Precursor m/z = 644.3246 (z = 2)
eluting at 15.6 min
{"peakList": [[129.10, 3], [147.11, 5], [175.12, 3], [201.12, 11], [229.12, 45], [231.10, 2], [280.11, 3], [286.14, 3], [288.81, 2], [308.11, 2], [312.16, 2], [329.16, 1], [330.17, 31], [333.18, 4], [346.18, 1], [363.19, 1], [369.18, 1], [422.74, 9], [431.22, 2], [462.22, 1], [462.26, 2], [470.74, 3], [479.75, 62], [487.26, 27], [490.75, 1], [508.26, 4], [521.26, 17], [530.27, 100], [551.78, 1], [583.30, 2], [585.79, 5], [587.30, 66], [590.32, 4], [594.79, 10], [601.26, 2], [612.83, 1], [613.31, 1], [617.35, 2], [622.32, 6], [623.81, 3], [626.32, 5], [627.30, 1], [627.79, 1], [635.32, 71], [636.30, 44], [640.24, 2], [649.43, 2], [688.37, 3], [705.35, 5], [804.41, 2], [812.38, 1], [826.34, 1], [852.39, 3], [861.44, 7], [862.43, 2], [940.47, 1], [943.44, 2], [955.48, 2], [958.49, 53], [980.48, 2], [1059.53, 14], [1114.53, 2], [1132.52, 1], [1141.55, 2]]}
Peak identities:
y1 +K: 147.11
y3 +GE: 333.18
y4 +E: 462.22
y5 +K: 590.32
y6 +D: 705.35
y7 +V: 804.41
y8 +G: 861.44
y8++: 431.22
y9 +P: 958.49
y9++: 479.75
y10 +T: 1059.53
y10++: 530.27
y11++ +E: 594.79
b2 +VE: 229.12
b3 +T: 330.17
b6 +PGV: 583.30
b9 +DKE: 955.48
b11 +GE: 1141.55
y1-H2O: 129.10
y9-H2O: 940.47
y9-H2O++: 470.74
y10-H2O++: 521.26
y11-H2O++: 585.79
b3-H2O: 312.16
a2: 201.12
precursor-H2O++: 635.32
int ET: 231.10
int PGVD: 369.18
int PGVDKE: 626.32
Plausible peptides:
* VETPGVDKEGEK (99%)
Modified residues: none; Elemental formula: C54H90N14O22; Mass error: -0.6 ppm; Precursor neutral mass: 1286.635 Da; Order not fixed by the main ion series: G10-E11

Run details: How were the ions fragmented? By HCD. Origin: chemical peptide synthesis.